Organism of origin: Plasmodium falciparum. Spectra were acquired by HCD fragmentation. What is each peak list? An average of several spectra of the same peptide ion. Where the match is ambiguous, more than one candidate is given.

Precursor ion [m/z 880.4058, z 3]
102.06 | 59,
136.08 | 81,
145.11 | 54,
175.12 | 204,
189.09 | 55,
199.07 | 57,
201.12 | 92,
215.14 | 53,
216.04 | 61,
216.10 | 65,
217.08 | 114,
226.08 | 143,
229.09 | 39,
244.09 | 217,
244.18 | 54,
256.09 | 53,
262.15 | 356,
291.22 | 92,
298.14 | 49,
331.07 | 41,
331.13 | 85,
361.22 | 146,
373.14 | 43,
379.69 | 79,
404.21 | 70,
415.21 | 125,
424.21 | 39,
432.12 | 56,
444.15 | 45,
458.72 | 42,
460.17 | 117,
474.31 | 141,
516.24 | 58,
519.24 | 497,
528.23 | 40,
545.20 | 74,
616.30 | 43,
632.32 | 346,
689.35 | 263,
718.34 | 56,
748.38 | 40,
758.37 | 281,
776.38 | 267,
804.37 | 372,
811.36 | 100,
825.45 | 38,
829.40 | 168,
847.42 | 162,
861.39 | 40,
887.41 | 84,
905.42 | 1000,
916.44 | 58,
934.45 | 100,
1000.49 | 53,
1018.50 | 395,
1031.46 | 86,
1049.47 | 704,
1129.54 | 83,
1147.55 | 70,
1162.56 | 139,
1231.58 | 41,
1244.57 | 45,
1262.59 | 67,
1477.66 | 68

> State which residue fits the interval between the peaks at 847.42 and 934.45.
The step is 87.03; serine (S) has residue mass 87.03 and matches it.

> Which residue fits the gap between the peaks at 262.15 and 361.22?
That is a gap of 99.07, so it matches valine (V) (residue mass 99.07).

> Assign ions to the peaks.
175.12 (y1) | 262.15 (y2) | 361.22 (y3) | 474.31 (y4) | 804.37 (y6) | 905.42 (y7) | 1018.50 (y8) | 1147.55 (y9) | 1477.66 (y12) | 244.18 (b1) | 404.21 (b2) | 519.24 (b3) | 632.32 (b4) | 689.35 (b5) | 776.38 (b6) | 847.42 (b7) | 934.45 (b8) | 1049.47 (b9) | 1162.56 (b10) | 887.41 (y7-H2O) | 1000.49 (y8-H2O) | 1129.54 (y9-H2O) | 1244.57 (y10-NH3) | 758.37 (b6-H2O) | 829.40 (b7-H2O) | 916.44 (b8-H2O) | 1031.46 (b9-H2O) | 1231.58 (b11-H2O) | 748.38 (a6) | 189.09 (internal TS) | 199.07 (internal SE-H2O) | 201.12 (internal IS) | 215.14 (internal IT) | 216.10 (internal GSA) | 217.08 (internal SE) | 226.08 (internal EN-H2O) | 244.09 (internal EN) | 331.07 (internal SY[Phospho]) | 331.13 (internal SEN) | 373.14 (internal ENE) | 432.12 (internal TSY[Phospho]) | 444.15 (internal SY[Phospho]L) | 460.17 (internal SENE) | 545.20 (internal ITSY[Phospho]) | 102.06 (immonium E) | 136.08 (immonium Y) | 216.04 (immonium Y(ph)) | 145.11 (cleaved tag)

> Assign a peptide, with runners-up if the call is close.
[iTRAQ4plex]-VC[Carbamidomethyl]DLGSASDISENEITSY[Phospho]LVSR - confident, 99%

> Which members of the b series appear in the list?
b1, b2, b3, b4, b5, b6, b7, b8, b9 and b10.

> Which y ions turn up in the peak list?
y1, y2, y3, y4, y6, y7, y8, y9 and y12.

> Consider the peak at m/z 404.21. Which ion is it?
m/z 404.21 corresponds to b2, i.e. the first 2 residues (VC), charge 1+.